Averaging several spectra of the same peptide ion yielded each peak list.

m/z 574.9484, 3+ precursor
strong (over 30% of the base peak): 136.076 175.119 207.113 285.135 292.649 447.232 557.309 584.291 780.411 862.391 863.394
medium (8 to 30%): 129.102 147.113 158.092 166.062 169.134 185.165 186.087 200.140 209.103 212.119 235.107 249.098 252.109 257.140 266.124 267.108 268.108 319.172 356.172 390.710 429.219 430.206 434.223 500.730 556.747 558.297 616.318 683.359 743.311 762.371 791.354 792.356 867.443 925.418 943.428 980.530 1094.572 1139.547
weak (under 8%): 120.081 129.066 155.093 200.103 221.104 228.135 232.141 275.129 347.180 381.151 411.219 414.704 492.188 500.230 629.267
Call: YAQEHNLSPVHQSGR [99%]
Modifications: none
Formula: C73H111N25O24
Calculated monoisotopic mass: 1721.8234 Da
Share of listed intensity explained: 57%
Bonds covered: 12 of 14
Order not shown by the fragments: Y1-A2, Q3-E4
Annotation: 136.076 = Imm-Y; 158.092 = y1-NH3; 175.119 = y1; 200.103 = int AQ; 200.140 = int NL-CO; 207.113 = a2; 228.135 = int NL; 232.141 = y2; 235.107 = b2; 249.098 = int EH-H2O; 252.109 = int HN; 266.124 = int HQ; 267.108 = int EH; 292.649 = y5++; 319.172 = y3; 381.151 = int EHN; 390.710 = y7++; 429.219 = y4-H2O; 430.206 = y4-NH3; 434.223 = y8++; 447.232 = y4; 584.291 = y5; 616.318 = y11++; 629.267 = b5; 683.359 = y6; 743.311 = b6; 780.411 = y7; 867.443 = y8; 925.418 = b8-H2O; 943.428 = b8; 980.530 = y9; 1094.572 = y10; 1139.547 = b10

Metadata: This sample is of Escherichia coli origin. The peptide ions were fragmented by HCD.